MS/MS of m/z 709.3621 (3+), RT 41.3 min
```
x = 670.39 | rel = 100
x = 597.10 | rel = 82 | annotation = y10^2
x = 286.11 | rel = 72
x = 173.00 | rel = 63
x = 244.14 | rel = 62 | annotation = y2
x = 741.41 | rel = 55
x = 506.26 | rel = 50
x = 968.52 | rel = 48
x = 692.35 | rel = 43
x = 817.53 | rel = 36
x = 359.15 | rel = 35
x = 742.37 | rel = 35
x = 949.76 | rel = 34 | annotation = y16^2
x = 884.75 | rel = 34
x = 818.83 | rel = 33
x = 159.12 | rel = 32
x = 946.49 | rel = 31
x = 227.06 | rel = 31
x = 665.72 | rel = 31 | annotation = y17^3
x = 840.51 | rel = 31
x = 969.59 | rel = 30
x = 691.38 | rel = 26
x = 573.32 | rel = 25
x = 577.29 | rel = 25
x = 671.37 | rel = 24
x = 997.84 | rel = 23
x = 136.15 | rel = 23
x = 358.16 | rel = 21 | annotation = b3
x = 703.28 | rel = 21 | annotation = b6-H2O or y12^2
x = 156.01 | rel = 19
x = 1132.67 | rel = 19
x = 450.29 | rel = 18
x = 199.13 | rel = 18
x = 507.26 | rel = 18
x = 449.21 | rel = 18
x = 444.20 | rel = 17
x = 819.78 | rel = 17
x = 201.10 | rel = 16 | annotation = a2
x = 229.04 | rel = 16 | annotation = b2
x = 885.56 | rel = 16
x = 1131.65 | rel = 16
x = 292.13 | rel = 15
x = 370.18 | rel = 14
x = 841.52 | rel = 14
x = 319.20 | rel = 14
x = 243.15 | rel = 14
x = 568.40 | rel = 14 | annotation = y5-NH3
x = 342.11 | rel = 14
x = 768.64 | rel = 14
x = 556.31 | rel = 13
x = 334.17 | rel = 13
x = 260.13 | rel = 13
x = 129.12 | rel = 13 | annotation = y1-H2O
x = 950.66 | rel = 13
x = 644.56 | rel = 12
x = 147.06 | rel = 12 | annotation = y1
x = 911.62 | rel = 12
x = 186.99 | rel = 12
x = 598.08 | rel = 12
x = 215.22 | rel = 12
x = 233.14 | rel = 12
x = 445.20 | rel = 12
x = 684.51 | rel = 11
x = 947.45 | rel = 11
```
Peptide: MPEMTMPDIRLPEVQ(+0.98)LPK
Estimated confidence: moderate, 80%
Next best: none of these [very weak, 20%]
Neutral mass: 2125.064 Da

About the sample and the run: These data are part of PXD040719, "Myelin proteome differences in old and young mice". Sample source (organism): Mus musculus. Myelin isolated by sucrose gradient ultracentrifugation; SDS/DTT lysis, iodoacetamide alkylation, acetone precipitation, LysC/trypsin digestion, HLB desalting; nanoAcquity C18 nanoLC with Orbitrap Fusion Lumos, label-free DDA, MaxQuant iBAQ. Recorded for this sample: strain: C57BL/6J; material: sciatic nerve myelin fraction (pooled nerves); extract: myelin isolated by sucrose gradient ultracentrifugation. Proteins were cut into peptides with trypsin. These are HCD spectra acquired on Orbitrap Fusion Lumos. Low-resolution MS/MS; allow 0.5 m/z on fragment masses.